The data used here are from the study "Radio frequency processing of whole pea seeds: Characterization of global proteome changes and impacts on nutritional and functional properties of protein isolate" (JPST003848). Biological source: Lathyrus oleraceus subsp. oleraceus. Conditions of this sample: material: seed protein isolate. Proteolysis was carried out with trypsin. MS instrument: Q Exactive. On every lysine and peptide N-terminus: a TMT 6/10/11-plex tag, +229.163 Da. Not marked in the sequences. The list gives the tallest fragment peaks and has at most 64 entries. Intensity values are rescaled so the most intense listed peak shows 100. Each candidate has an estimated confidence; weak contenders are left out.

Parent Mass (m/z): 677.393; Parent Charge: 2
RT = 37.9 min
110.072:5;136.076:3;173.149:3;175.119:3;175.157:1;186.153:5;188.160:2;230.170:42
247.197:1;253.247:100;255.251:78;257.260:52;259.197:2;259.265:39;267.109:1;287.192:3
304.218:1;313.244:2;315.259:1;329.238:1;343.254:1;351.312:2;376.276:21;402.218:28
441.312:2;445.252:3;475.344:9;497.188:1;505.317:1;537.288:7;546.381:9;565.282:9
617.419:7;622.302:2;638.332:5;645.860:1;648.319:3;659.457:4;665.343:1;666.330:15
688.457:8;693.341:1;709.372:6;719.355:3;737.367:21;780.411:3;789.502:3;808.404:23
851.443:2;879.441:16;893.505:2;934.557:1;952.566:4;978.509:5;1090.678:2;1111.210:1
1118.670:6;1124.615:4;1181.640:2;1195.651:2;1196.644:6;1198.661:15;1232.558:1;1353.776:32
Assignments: 376.276 is y1, 475.344 is y2, 546.381 is y3, 617.419 is y4, 688.457 is y5, 789.502 is y6, 952.566 is y7, 287.192 is b1, 402.218 is b2, 565.282 is b3, 666.330 is b4, 737.367 is b5, 808.404 is b6, 879.441 is b7, 978.509 is b8, 934.557 is y7-H2O, 648.319 is b4-H2O, 719.355 is b5-H2O, 259.197 is a1, 537.288 is a3, 638.332 is a4, 709.372 is a5, 780.411 is a6, 851.443 is a7, 1353.776 is precursor, 136.076 is imm(Y), 230.170 is whole tag
Putative IDs:
1. GDYTAAAVK (99%)
PTMs: only the fixed ones | Molecular formula: C55[13C]8H102N12[15N]2O18 | Cleavages seen: 8 of 8 | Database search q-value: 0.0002 | Taxon: Pisum sativum | Neutral mass: 1352.771 Da